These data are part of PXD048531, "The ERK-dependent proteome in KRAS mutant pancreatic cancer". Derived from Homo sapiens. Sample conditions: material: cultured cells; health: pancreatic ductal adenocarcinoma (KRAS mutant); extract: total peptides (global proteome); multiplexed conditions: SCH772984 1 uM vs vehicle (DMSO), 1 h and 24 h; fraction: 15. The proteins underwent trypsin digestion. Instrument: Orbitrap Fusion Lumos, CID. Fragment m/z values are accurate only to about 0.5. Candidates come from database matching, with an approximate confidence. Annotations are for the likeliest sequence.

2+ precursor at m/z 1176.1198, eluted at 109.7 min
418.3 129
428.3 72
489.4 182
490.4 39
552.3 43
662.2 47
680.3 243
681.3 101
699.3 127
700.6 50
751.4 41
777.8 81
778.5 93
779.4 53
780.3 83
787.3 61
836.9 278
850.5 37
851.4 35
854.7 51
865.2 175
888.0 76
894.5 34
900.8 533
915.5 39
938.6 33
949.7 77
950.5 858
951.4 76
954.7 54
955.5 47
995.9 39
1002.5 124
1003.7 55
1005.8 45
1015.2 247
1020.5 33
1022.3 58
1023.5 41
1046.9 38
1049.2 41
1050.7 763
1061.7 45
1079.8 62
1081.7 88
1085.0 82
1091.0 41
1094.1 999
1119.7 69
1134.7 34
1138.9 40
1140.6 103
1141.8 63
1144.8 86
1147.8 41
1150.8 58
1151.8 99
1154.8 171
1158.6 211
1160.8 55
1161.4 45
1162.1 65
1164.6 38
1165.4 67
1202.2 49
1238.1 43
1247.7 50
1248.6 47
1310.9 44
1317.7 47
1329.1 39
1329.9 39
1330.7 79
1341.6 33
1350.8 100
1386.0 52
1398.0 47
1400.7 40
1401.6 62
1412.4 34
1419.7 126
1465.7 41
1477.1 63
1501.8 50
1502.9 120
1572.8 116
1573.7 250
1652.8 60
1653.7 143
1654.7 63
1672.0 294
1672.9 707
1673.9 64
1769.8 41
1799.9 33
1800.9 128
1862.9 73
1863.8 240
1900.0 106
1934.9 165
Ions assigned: 418.3 (b1), 489.4 (b2), 490.4 (b2 isotope), 552.3 (y5), 680.3 (y7), 681.3 (y7 isotope), 699.3 (b4), 779.4 (y8), 850.5 (y9), 1002.5 (b7), 1081.7 (b8-H2O), 1400.7 (b11), 1501.8 (b12), 1572.8 (b13), 1652.8 (y17), 1672.0 (b14), 1799.9 (b16), 1862.9 (y19)
Candidate sequences:
1) [+304.2071]-LAPITSDPTEATAVGAVEASF	confident
Modifications: a TMTpro tag on the N-terminus | Molecular formula: C98[13C]7H168N22[15N]2O36 | Monoisotopic mass: 2350.2229 Da | Precursor error: +0.9 ppm | Bonds covered: 9 of 20 | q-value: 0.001 | Protein match: Pyruvate kinase PKM (PKM, P14618) | Protein positions: 401-421 | Precursor neutral mass: 2350.225 Da | Cleavage: one end was not made by the enzyme